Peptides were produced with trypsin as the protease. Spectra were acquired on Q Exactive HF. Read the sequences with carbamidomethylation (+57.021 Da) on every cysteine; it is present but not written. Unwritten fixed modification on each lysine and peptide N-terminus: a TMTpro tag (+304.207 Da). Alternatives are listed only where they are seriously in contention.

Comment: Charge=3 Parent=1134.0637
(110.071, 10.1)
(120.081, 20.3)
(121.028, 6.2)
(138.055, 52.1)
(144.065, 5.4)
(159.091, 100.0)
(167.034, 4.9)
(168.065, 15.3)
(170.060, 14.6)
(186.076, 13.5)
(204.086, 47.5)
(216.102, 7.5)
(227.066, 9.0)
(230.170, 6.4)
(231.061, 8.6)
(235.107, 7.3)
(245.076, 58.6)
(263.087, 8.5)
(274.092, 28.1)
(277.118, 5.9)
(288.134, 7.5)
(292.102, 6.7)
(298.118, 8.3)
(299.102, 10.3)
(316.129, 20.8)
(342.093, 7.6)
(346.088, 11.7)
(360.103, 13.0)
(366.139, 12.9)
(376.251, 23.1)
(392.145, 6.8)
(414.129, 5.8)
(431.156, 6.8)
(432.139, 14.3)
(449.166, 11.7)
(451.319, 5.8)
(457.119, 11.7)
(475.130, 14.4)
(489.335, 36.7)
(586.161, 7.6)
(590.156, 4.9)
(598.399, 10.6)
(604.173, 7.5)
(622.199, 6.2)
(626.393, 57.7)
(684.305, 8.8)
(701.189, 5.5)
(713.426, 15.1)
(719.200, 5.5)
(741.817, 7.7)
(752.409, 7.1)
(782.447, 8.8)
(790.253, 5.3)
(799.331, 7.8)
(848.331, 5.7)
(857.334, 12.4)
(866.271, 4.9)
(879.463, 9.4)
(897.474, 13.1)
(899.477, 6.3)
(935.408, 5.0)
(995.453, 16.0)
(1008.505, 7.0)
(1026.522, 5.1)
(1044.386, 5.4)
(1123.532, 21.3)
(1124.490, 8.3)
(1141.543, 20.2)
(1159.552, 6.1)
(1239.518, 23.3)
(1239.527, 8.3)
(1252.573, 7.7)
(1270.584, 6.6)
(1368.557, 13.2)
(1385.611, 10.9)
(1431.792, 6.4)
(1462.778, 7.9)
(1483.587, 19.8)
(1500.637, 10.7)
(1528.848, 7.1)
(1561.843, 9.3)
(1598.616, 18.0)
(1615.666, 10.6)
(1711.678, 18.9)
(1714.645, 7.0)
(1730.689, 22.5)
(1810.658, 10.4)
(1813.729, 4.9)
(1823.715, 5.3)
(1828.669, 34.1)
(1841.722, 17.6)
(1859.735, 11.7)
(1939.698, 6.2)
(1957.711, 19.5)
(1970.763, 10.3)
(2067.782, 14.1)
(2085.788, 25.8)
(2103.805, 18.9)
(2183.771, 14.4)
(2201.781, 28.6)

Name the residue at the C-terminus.
Aspartate (D).

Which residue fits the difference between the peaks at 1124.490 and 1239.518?
It works out to 115.028, which fits aspartate (D) (residue mass 115.027).

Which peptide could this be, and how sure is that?
AIHSS[Phospho]DEDEDDDDEEDFEDDDEWED, probability 0.95

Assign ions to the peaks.
immonium H 110.071, immonium F 120.081, immonium W 159.091, int DD 231.061, y2-H2O 245.076, y2 263.087, int FE 277.118, int EW-CO 288.134, int EW-H2O 298.118, int EW 316.129, int DED-H2O 342.093, int DDD 346.088, int DED 360.103, b1 376.251, int EDF 392.145, y3-H2O 431.156, y3 449.166, int DEDD 475.130, b2 489.335, a3 598.399, b3 626.393, b4 713.426, b5-H3PO4 782.447, y6-H2O 790.253, b6-H3PO4 897.474, b6 995.453, b7-H3PO4 1026.522, b7 1124.490, b8-H3PO4 1141.543, b8 1239.518, b9-H3PO4 1270.584, b9 1368.557, b10-H3PO4 1385.611, b10 1483.587, b11-H3PO4 1500.637, b11 1598.616, b12-H3PO4 1615.666, b13-H3PO4 1730.689, b13-H2O 1810.658, b13 1828.669, b14-H3PO4 1859.735, b14-H2O 1939.698, b14 1957.711, b16-H3PO4 2103.805, b16-H2O 2183.771, b16 2201.781

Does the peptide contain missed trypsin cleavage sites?
The peptide contains none.